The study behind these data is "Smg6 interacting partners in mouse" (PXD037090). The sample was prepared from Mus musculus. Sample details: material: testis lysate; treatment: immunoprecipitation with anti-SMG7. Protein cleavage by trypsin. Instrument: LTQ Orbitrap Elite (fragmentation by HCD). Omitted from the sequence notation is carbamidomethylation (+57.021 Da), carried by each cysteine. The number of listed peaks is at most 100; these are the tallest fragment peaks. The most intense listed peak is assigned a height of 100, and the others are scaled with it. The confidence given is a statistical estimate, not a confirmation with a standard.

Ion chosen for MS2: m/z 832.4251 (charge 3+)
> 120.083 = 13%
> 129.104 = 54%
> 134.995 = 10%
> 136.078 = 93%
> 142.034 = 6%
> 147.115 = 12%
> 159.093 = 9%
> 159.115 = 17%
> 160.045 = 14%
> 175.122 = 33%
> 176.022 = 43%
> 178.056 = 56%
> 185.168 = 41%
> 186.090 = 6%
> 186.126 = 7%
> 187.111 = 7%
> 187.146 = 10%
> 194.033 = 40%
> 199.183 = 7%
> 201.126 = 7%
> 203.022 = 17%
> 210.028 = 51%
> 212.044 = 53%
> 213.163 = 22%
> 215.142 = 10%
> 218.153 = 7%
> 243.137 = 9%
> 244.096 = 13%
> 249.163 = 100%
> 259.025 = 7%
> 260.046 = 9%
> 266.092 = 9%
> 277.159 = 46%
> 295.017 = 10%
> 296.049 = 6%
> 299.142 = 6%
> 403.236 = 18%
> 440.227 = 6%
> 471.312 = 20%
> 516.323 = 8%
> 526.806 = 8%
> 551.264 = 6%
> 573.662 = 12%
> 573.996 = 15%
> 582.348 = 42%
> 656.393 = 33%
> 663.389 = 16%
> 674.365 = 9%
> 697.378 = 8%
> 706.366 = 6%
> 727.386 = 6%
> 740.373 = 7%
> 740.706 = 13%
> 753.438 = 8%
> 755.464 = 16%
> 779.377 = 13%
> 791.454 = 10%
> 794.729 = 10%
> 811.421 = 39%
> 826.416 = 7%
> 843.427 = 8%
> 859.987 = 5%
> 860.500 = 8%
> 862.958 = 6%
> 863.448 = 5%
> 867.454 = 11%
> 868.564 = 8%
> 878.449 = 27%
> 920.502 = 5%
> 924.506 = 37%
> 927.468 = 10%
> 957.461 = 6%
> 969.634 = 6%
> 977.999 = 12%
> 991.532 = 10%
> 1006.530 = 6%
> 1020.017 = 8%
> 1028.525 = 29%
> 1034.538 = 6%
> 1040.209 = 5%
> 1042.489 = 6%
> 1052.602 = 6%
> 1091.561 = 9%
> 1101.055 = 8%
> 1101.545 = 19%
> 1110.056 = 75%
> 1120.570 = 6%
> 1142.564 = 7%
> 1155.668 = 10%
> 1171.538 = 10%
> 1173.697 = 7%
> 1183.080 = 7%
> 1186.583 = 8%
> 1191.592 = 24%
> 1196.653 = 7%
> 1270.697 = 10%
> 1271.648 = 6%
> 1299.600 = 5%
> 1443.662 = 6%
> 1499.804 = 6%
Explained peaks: imm. F at 120.083, imm. Y at 136.078, y1 at 175.122, internal QG at 186.090, a2 at 249.163, b2 at 277.159, b3 at 440.227, y8^2 at 526.806, y4 at 582.348, y5 at 697.378, y12^2 at 727.386, y18^3 at 740.373, y18^3 iso1 at 740.706, y19^3 at 794.729, y6 at 811.421, prec-H2O^3 at 826.416, y14^2 at 862.958, y7 at 924.506, b7 at 927.468, b16^2 at 957.461, y16^2 at 977.999, y17-NH3^2 at 1020.017, y17^2 at 1028.525, b8 at 1042.489, y8 at 1052.602, y18-H2O^2 at 1101.055, y18-NH3^2 at 1101.545, y18^2 at 1110.056, b9 at 1171.538, y19-NH3^2 at 1183.080, y19^2 at 1191.592, y10 at 1196.653, b10 at 1299.600, b12 at 1443.662
First choice: IYYTTERDEQGSKINDFFLR 90%
Modifications: none
Elemental formula: C112H167N29O36
Mass error: +16.3 ppm
Backbone bonds with an ion: 15 of 19
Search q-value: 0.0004
Precursor neutral mass: 2494.253 Da
Order not shown by the fragments: T5-E6, G11-S12, F17-L19